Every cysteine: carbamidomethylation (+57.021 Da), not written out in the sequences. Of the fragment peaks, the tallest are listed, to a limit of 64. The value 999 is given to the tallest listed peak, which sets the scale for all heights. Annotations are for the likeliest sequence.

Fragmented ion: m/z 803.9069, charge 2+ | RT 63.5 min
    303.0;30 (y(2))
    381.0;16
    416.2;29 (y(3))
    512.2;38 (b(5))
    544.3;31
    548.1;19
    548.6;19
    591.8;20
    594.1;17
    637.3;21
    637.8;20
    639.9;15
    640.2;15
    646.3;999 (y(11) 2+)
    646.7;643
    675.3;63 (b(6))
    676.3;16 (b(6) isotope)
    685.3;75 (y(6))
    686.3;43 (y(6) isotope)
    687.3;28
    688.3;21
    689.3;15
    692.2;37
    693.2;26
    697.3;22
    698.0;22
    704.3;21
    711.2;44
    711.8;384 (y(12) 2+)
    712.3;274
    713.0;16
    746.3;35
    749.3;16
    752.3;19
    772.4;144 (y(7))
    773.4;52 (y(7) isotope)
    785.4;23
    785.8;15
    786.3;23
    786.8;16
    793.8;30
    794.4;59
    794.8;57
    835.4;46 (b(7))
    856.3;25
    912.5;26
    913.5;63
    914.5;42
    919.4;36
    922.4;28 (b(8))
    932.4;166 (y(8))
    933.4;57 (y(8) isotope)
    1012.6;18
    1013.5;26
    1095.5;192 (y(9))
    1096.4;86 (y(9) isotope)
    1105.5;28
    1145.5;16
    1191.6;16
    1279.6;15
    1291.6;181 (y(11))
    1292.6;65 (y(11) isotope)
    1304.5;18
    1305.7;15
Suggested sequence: LAMPVYCSPTALQR
Reliability: confident, 99%
Mods: only the fixed ones | Calculated monoisotopic mass: 1605.8007 Da | Precursor mass error: -0.9 ppm | Bond coverage: 8 of 13 | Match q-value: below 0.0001 | Precursor neutral mass: 1605.799 Da

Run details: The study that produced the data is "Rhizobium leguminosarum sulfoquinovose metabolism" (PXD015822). Source species: Rhizobium cf. leguminosarum. Sample conditions: material: whole cell lysate; treatment: sulfoquinovose. Proteolytic enzyme: trypsin. Note that the data were acquired on LTQ Orbitrap Elite with CID fragmentation. Fragment masses are of low resolution, good to about 0.5 m/z.